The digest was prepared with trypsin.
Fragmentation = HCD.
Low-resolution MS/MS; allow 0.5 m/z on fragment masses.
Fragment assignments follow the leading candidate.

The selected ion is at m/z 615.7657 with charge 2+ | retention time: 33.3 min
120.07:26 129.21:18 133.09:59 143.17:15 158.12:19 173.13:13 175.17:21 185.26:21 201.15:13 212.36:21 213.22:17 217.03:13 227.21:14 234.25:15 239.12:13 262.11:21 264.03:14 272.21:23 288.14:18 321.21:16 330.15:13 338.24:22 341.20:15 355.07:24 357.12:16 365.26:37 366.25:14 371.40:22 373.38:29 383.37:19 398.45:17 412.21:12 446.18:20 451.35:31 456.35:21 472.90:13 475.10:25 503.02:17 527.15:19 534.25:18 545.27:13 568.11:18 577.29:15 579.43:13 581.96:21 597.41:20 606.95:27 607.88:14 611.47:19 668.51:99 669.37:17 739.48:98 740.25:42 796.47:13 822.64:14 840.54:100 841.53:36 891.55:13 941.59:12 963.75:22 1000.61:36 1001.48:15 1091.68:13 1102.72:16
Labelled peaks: y1-NH3 158.12 | y1 175.17 | y2-NH3 321.21 | y2 338.24 | y3 451.35 | b5-H2O 545.27 | precursor-H2O++ 606.95 | y4 611.47 | y5 668.51 | y5 M+1 669.37 | y6 739.48 | y7 840.54 | y7 M+1 841.53 | y8 1000.61 | y8 M+1 1001.48
First choice: ETC[+57.0215]TAGC[+57.0215]IYR (very strong, 99%)
Molecular formula: C49H79N15O18S2
Calculated mass: 1229.5169 Da
Intensity explained: 38%
Backbone bonds with an ion: 8 of 9
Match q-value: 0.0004
Observed mass: 1229.517 Da
Order not fixed by the main ion series: E1-T2